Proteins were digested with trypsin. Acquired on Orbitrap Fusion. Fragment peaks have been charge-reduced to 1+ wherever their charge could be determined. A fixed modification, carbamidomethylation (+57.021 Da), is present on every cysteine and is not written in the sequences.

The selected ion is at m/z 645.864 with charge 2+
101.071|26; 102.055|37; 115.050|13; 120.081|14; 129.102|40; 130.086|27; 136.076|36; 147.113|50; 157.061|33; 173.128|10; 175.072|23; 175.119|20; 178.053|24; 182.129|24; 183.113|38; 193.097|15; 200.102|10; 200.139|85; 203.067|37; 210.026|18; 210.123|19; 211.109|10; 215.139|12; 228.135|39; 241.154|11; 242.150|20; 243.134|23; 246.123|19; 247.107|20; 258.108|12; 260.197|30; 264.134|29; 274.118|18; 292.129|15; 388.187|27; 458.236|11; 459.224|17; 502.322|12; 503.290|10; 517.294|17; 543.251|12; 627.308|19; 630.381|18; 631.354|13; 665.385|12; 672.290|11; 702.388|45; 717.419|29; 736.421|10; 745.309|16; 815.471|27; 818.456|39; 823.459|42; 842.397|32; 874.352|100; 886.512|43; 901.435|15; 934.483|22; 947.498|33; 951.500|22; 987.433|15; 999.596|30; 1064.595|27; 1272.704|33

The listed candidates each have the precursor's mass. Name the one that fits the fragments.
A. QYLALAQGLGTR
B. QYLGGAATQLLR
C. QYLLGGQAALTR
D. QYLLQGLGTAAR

It is A, QYLALAQGLGTR.

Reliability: 0.99
Explained peaks: y1 (175.119), y5 (503.290), y6 (631.354), y7 (702.388), y8 (815.471), y9 (886.512), y10 (999.596), b2 (292.129), b2-H2O (274.118), b3-NH3 (388.187), b4-H2O (458.236), b4-NH3 (459.224), a1 (101.071), a2 (264.134), internal-GLG (228.135), Y immonium (136.076)